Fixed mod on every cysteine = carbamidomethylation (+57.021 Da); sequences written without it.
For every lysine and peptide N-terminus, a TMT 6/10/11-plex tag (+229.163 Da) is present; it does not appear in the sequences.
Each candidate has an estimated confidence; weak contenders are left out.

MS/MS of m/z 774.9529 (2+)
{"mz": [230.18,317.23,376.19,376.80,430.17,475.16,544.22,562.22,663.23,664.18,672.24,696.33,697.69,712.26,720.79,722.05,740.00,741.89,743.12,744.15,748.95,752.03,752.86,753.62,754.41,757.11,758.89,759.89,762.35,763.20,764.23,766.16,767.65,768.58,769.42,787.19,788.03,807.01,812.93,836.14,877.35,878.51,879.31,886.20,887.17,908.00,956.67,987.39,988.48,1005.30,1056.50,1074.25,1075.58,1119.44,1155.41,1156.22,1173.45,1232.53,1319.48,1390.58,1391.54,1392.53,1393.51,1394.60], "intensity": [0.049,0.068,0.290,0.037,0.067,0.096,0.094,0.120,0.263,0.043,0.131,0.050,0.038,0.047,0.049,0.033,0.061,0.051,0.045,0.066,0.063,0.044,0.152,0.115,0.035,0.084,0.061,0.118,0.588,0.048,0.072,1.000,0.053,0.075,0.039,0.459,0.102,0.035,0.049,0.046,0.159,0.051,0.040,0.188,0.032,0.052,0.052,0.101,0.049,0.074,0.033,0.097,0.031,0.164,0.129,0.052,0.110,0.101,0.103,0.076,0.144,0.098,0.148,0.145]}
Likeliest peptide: SLNQDVTSVK
Probability correct: 99%
Chemical formula: C61[13C]8H119N15[15N]2O22; Error: -0.8 ppm; Intensity explained: 64%; Organism: Mus musculus; Precursor neutral mass: 1547.891 Da; Order taken from the database: none
Annotation: 766.16 -> precursor-H2O++ | 762.35 -> y(5)+ | 787.19 -> b(5)+ | 376.19 -> y(1)+ | 663.23 -> y(4)+ | 886.20 -> b(6)+ | 1119.44 -> y(8)+ | 877.35 -> y(6)+ | 672.24 -> b(4)+ | 1155.41 -> b(9)-H2O+ | 562.22 -> y(3)+ | 1173.45 -> b(9)+ | 788.03 -> b(5)+ isotope | 987.39 -> b(7)+ | 1232.53 -> y(9)+ | 1074.25 -> b(8)+ | 475.16 -> y(2)+ | 544.22 -> b(3)+ or y(3)-H2O+ | 1005.30 -> y(7)+ | 430.17 -> b(2)+ | 1156.22 -> b(9)-H2O+ isotope | 878.51 -> y(6)+ isotope | 763.20 -> y(5)+ isotope | 664.18 -> y(4)+ isotope | 1056.50 -> b(8)-H2O+ | 887.17 -> b(6)+ isotope

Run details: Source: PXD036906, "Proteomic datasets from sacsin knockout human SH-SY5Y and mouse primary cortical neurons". Species sampled: Mus musculus. The peptides result from digestion with trypsin. Fragmentation was done with CID. Fragments were measured at unit resolution, so match them within 0.5 m/z.